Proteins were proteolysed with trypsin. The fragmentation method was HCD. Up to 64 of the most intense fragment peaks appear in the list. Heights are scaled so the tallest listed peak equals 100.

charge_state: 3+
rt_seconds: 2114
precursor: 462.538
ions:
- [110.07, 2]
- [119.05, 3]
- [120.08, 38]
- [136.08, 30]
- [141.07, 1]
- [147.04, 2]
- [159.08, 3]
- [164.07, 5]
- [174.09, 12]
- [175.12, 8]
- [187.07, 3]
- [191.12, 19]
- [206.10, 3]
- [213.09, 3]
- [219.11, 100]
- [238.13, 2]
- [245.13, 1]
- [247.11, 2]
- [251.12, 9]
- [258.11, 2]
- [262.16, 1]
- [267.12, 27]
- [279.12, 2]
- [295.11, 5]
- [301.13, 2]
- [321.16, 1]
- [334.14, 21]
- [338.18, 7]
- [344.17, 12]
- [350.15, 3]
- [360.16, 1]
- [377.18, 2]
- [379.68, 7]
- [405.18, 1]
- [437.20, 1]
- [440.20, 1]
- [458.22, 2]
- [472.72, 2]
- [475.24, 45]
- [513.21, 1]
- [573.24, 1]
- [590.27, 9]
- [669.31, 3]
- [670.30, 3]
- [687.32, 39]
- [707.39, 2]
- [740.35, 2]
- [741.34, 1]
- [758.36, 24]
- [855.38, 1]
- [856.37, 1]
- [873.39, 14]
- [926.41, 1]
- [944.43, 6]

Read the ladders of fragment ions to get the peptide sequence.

The 3+ precursor ion, m/z 462.538, has neutral mass 1384.592 Da.

Stepping through the y ions from the C-terminus, beginning from water plus a proton (19.018):
y1 175.12: +156.10 = R
y2 338.18: +163.06 = Y
y3 475.24: +137.06 = H
y4 590.27: +115.03 = a gap consistent with D
y5 687.32: +97.05 = P
y6 758.36: +71.04 = A
y7 873.39: +115.03 = D
y8 944.43: +71.04 = A
Mass difference, last y ion to MH+: 441.17 = residues left unassigned

With a proton (1.007) as the starting point, the b ladder from the N-terminus reads:
b2 295.11: +294.10 = a mass that would fit F + M(+15.99), or M + Y
b4 513.21: +218.10 = a mass that would fit A + F

Joining the ladders at b 295.11 and y 944.43: 147.07 = F

The steps fix [gap 294.10]FADAP[gap 115.03]HYR, where a mass stands for residues that they leave open.

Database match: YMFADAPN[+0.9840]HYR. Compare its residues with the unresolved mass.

Gap 294.10 -> YM (294.104)
Gap 115.03 -> N[+0.9840] (115.027)
Whole peptide: calculated 1384.587 Da, measured 1384.592.

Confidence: almost certain
Marked peaks: {"imm H": 110.07, "imm F": 120.08, "imm Y": 136.08, "int(AD-CO)": 159.08, "y(1)+": 175.12, "int(AD)": 187.07, "int(FA-CO)": 191.12, "int(PN[+0.9840])": 213.09, "int(FA)": 219.11, "y(3)++": 238.13, "int(MF-CO)": 251.12, "int(ADA)": 258.11, "a(2)+": 267.12, "int(MF)": 279.12, "b(2)+": 295.11, "int(HY)": 301.13, "y(2)-NH3+": 321.16, "int(FAD)": 334.14, "y(2)+": 338.18, "y(5)++": 344.17, "y(6)++": 379.68, "int(FADA)": 405.18, "y(7)++": 437.20, "y(3)-NH3+": 458.22, "y(8)++": 472.72, "y(3)+": 475.24, "b(4)+": 513.21, "y(4)-NH3+": 573.24, "y(4)+": 590.27, "y(5)-NH3+": 670.30, "y(5)+": 687.32, "y(6)-NH3+": 741.34, "y(6)+": 758.36, "y(7)-H2O+": 855.38, "y(7)+": 873.39, "y(8)-H2O+": 926.41, "y(8)+": 944.43}